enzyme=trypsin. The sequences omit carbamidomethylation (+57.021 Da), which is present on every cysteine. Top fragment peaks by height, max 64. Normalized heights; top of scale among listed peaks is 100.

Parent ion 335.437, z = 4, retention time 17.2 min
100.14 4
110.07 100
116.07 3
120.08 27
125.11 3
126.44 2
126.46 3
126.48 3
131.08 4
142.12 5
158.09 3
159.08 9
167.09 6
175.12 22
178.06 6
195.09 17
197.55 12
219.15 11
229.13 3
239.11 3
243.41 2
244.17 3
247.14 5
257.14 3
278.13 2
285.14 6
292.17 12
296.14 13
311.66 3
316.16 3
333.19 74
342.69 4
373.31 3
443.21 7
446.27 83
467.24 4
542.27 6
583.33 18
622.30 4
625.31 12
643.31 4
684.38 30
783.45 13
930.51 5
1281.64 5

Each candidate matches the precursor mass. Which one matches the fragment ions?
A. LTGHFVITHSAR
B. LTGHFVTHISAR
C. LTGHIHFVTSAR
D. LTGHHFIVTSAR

Chosen: B (LTGHFVTHISAR). Matched ions (b and y): 6 for A, 9 for B, 3 for C and 3 for D.

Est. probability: 0.99
Identified fragments:
mz,ion
110.07,H immonium
446.27,y4
333.19,y3
684.38,y6
120.08,F immonium
175.12,y1
583.33,y5
195.09,int(GH)
296.14,int(TGH)
783.45,y7
292.17,y5++
219.15,int(FV-CO)
159.08,int(TG)
443.21,int(TGHF)
167.09,int(GH-CO)
285.14,int(HF)
247.14,int(FV)
930.51,y8
342.69,y6++
131.08,int(TG-CO)
158.09,y1-NH3
316.16,y3-NH3
239.11,int(TH)
229.13,y2-NH3
244.17,a3
257.14,int(HF-CO)
278.13,int(TGH-H2O)